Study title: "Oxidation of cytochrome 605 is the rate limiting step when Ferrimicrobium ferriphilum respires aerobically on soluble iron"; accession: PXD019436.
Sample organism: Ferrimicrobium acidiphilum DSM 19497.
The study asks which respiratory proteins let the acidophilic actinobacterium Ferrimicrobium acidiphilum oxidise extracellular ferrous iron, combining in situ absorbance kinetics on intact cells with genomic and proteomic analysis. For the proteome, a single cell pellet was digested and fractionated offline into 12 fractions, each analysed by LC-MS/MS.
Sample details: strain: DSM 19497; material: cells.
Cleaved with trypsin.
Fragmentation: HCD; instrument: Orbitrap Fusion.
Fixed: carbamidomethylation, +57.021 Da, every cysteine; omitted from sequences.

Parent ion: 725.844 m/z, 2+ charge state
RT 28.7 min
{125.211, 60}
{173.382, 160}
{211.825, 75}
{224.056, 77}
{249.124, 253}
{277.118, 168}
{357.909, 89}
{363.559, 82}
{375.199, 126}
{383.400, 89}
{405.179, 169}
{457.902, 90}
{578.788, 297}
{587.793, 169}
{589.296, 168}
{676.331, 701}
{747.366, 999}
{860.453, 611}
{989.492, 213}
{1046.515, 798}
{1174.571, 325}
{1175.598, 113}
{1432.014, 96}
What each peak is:
a2 249.124
b2 277.118
y3 375.199
b3 405.179
y11-H2O²⁺ 578.788
y11²⁺ 587.793
y5 589.296
y6 676.331
y7 747.366
y8 860.453
y9 989.492
y10 1046.515
y11 1174.571
Peptide matches:
* FEQGELASVDAER	99%
Chemical formula: C61H95N17O24 | Calculated monoisotopic mass: 1449.6736 Da | Intensity explained: 84% | Backbone bonds with an ion: 8 of 12 | Source protein: NADH:ubiquinone reductase (non-electrogenic) (FEAC_06080, A0A0D8FW41) | Location: 92-104 | Neutral mass: 1449.673 Da | Residues whose order the peaks leave open: F1-E2, V9-D10, A11-R13